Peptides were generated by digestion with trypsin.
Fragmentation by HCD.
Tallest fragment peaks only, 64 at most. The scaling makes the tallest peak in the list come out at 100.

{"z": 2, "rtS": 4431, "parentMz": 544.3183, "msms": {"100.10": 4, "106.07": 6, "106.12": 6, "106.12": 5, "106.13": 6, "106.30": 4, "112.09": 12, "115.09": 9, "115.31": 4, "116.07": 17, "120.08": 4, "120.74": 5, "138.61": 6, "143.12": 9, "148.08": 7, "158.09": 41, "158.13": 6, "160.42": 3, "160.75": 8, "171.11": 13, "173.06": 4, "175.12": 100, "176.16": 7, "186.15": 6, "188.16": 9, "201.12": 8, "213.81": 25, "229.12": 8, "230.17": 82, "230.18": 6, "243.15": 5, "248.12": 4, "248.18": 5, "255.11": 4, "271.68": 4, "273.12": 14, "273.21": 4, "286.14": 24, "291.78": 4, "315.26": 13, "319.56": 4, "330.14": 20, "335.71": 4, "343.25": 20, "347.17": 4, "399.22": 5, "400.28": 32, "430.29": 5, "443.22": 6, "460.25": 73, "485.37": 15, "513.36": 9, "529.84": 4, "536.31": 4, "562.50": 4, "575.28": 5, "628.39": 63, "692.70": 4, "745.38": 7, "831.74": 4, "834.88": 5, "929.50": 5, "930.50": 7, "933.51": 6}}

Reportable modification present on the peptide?
Reportable modification: yes; a TMT 6/10/11-plex tag on the N-terminus.

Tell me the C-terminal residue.
Residue: arginine (R).

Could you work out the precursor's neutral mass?
Neutral mass = 2 × (m/z − 1.00728) = 1086.622 Da.

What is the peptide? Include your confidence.
(tmt)-LGIDIGDR
Estimated confidence: confident, 99%
Alternatives: none in contention

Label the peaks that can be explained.
112.09 → Imm-R-NH3
143.12 → int(GI-CO)
158.09 → y_1-NH3
171.11 → int(GI)
173.06 → int(GD)
175.12 → y_1
201.12 → int(ID-CO)
229.12 → int(ID)
230.17 → tag ion
273.12 → y_2-NH3
286.14 → int(GID)
315.26 → a_1
330.14 → y_3-NH3
343.25 → b_1
347.17 → y_3
399.22 → int(GIDI)
400.28 → b_2
443.22 → y_4-NH3
460.25 → y_4
485.37 → a_3
513.36 → b_3
575.28 → y_5
628.39 → b_4
745.38 → y_7

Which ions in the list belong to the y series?
y1, y3, y4, y5 and y7.

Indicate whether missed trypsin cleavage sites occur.
The peptide contains none.